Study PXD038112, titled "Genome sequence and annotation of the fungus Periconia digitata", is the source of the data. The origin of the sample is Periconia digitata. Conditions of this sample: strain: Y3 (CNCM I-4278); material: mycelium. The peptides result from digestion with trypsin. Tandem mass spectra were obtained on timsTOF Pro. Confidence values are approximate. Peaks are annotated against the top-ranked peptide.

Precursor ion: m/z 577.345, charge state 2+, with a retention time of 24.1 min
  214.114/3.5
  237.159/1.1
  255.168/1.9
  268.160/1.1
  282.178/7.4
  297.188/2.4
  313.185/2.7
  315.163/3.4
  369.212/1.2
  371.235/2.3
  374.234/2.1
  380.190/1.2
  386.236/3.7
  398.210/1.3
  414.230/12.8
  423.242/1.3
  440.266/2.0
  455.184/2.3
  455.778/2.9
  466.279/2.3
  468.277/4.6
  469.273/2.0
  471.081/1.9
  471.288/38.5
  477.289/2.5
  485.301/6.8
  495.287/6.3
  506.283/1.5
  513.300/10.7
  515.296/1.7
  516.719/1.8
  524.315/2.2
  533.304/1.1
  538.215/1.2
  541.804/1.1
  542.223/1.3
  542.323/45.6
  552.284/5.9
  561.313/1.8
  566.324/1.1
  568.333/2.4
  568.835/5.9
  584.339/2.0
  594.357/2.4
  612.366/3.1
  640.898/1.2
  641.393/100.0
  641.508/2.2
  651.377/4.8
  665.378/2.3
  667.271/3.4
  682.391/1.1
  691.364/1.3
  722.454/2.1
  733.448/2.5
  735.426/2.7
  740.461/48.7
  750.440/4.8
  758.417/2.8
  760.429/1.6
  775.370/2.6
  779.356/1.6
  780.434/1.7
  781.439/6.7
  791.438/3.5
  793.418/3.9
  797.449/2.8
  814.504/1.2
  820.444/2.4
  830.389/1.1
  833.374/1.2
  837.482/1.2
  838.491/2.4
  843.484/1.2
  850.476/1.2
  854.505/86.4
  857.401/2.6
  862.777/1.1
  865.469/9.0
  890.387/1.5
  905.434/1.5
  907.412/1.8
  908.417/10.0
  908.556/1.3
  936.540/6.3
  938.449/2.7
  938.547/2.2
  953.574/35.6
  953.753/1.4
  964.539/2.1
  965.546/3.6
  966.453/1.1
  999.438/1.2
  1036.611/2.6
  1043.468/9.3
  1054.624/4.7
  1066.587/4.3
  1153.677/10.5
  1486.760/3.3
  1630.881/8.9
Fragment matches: y(4) (374.23), y(5) +P (471.29), y(6) +A (542.32), y(7) +V (641.39), y(8) +V (740.46), y(9) +N (854.51), y(10) +V (953.57), y(10)^2+ (477.29), y(11) +T (1054.62), b(4) (414.23), b(5) +V (513.30), b(6) +V (612.37), b(9) +APG (837.48), y(10)-17 (936.54), y(11)-18 (1036.61), b(3)-18 (282.18), b(5)-18 (495.29), b(6)-18 (594.36), b(9)-17 (820.44), a(4) (386.24), a(5) (485.30), parent-18^2+ (568.33), parent-17^2+ (568.84), int(VNV) (313.19), int(TVN) (315.16)
Shortlist:
* VTVNVVAPGGIK, 0.99
PTMs: none
Formula: C52H92N14O15
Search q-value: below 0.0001
Protein match: Uncharacterized protein (PDIGIT_LOCUS11645, A0A9W4UPB7)
Organism: Periconia digitata
Precursor neutral mass: 1152.675 Da